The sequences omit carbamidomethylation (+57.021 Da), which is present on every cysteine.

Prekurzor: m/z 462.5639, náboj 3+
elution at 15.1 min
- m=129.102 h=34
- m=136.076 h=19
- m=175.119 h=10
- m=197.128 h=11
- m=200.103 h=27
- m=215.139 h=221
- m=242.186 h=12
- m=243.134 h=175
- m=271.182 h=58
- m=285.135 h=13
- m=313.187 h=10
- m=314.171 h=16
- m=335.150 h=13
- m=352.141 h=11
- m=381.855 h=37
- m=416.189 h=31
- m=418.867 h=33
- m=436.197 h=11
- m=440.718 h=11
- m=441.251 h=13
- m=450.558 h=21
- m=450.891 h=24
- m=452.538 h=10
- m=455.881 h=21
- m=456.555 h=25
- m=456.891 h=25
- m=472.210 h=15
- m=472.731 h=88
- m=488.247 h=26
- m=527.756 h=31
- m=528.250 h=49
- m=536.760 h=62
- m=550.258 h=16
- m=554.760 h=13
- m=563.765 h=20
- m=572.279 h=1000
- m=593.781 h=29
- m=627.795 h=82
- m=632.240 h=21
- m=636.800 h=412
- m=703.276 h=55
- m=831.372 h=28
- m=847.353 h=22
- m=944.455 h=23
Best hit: LEAQLKACHCR
Confidence: confident
Modifications: only the fixed ones | Molecular formula: C56H96N20O17S2 | Theoretical neutral mass: 1384.6704 Da | Neutral mass: 1384.670 Da | Order taken from the database: none
Ions assigned: 175.12 (y1); 335.15 (y2); 472.21 (y3); 632.24 (y4); 703.28 (y5); 352.14 (y5(2+)); 831.37 (y6); 416.19 (y6(2+)); 944.46 (y7); 472.73 (y7(2+)); 536.76 (y8(2+)); 572.28 (y9(2+)); 381.86 (y9(3+)); 636.80 (y10(2+)); 243.13 (b2); 314.17 (b3); 528.25 (y8-NH3(2+)); 563.77 (y9-NH3(2+)); 627.80 (y10-H2O(2+)); 215.14 (a2); 456.89 (precursor-NH3(3+)); 200.10 (int AQ); 242.19 (int LK); 313.19 (int AQL)

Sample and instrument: Experimental condition: run type: standard. Method used for fragmentation: HCD. No biological sample was used; the peptides were synthesised.